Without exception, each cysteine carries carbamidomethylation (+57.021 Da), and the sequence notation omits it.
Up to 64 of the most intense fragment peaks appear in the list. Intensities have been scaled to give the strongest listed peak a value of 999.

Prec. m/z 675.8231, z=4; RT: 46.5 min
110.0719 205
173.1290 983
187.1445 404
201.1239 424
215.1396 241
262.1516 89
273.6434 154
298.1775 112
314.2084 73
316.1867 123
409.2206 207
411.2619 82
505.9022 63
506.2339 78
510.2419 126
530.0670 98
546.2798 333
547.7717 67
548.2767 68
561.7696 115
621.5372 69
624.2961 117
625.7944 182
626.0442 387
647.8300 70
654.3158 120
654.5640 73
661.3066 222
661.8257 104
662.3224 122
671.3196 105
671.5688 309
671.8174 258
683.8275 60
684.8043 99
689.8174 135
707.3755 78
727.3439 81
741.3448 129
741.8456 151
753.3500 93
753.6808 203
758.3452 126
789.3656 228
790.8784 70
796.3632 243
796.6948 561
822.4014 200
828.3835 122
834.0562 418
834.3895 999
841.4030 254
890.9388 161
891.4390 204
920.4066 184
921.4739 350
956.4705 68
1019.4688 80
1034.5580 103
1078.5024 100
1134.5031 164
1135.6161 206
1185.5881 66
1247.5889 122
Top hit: SLLENDRQQTHMLDVMQDHFSR (0.99)
Precursor error: +3.3 ppm | Bond coverage: 14 of 21 | From protein: Clusterin (CLU, P10909) | Position in protein: 161-182 | Observed mass: 2699.263 Da | Residues the ladder does not order: S1-L2, N5-T10, S21-R22
Peak annotations: 834.3895 is y20^3 13C; 173.1290 is a2; 796.6948 is y19^3 13C; 201.1239 is b2; 834.0562 is y20^3; 626.0442 is y20^4 13C; 546.2798 is y4; 671.5688 is precursor-17^4; 671.8174 is precursor-17^4 13C; 841.4030 is b14^2; 796.3632 is y19^3; 789.3656 is y6; 661.3066 is y5; 409.2206 is y3; 110.0719 is imm(H); 891.4390 is b15^2 13C; 753.6808 is y18^3 13C; 920.4066 is y7; 625.7944 is y20^4; 1134.5031 is y9; 890.9388 is b15^2; 273.6434 is y4^2; 689.8174 is y11^2; 510.2419 is y8^2; 758.3452 is y12^2; 1247.5889 is y10; 662.3224 is b11^2 13C; 654.3158 is b6-18; 624.2961 is y10^2; 671.3196 is precursor-18^4; 661.8257 is b11^2; 753.3500 is y18^3; 262.1516 is y2; 727.3439 is b12^2; 1019.4688 is y8; 506.2339 is y12^3 13C; 314.2084 is b3; 1185.5881 is b10; 505.9022 is y12^3

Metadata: The sample originates from Homo sapiens. Spectra were acquired by HCD fragmentation.